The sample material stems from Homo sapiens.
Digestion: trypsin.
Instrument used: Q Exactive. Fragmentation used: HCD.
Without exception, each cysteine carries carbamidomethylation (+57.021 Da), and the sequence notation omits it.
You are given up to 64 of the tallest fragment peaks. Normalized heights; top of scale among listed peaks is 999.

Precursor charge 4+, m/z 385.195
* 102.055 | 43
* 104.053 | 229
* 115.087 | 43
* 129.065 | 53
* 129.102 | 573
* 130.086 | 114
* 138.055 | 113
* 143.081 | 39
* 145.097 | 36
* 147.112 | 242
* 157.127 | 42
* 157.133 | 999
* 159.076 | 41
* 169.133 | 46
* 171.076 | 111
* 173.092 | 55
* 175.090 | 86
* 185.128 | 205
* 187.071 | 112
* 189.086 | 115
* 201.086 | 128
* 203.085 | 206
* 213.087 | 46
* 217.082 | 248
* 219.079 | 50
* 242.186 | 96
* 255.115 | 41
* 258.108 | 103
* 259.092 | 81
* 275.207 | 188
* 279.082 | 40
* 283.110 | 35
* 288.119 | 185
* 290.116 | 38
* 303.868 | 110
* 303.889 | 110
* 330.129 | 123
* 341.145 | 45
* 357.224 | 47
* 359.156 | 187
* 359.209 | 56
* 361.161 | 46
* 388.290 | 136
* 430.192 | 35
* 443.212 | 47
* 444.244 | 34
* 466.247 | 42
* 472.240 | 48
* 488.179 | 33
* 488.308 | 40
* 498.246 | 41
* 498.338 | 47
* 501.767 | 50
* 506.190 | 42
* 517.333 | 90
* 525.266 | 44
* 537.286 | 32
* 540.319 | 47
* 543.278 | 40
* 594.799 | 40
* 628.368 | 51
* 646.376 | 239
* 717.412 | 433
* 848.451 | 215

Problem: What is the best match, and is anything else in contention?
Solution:
* AITDAAM(ox)MAEELKK: 0.95
* AITDAAMM(ox)AEELKK: 0.05
These differ only in where the modification sits.

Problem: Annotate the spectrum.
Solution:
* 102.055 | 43 E immonium
* 104.053 | 229 M immonium
* 115.087 | 43 int AA-CO
* 129.065 | 53 unassigned
* 129.102 | 573 y1-H2O
* 130.086 | 114 y1-NH3
* 138.055 | 113 unassigned
* 143.081 | 39 int AA
* 145.097 | 36 unassigned
* 147.112 | 242 y1
* 157.127 | 42 unassigned
* 157.133 | 999 a2
* 159.076 | 41 int DA-CO
* 169.133 | 46 unassigned
* 171.076 | 111 unassigned
* 173.092 | 55 int AE-CO
* 175.090 | 86 int MA-CO
* 185.128 | 205 b2
* 187.071 | 112 int DA
* 189.086 | 115 int TD-CO
* 201.086 | 128 int AE
* 203.085 | 206 int MA
* 213.087 | 46 unassigned
* 217.082 | 248 int TD
* 219.079 | 50 int AM(ox)
* 242.186 | 96 int LK
* 255.115 | 41 unassigned
* 258.108 | 103 int DAA
* 259.092 | 81 int EE
* 275.207 | 188 y2
* 279.082 | 40 int M(ox)M
* 283.110 | 35 unassigned
* 288.119 | 185 int TDA
* 290.116 | 38 int AAM(ox)
* 303.868 | 110 unassigned
* 303.889 | 110 unassigned
* 330.129 | 123 int AEE
* 341.145 | 45 unassigned
* 357.224 | 47 unassigned
* 359.156 | 187 int TDAA
* 359.209 | 56 y6++
* 361.161 | 46 unassigned
* 388.290 | 136 y3
* 430.192 | 35 unassigned
* 443.212 | 47 int AEEL
* 444.244 | 34 a5
* 466.247 | 42 y8-CH4SO++
* 472.240 | 48 b5
* 488.179 | 33 unassigned
* 488.308 | 40 unassigned
* 498.246 | 41 y8++
* 498.338 | 47 unassigned
* 501.767 | 50 unassigned
* 506.190 | 42 unassigned
* 517.333 | 90 y4
* 525.266 | 44 b6-H2O
* 537.286 | 32 unassigned
* 540.319 | 47 unassigned
* 543.278 | 40 b6
* 594.799 | 40 unassigned
* 628.368 | 51 y5-H2O
* 646.376 | 239 y5
* 717.412 | 433 y6
* 848.451 | 215 y7

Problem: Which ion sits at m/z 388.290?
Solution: m/z 388.290 represents y3, namely the last 3 residues (LKK), charge 1+.

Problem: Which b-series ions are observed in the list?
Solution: b2, b5 and b6.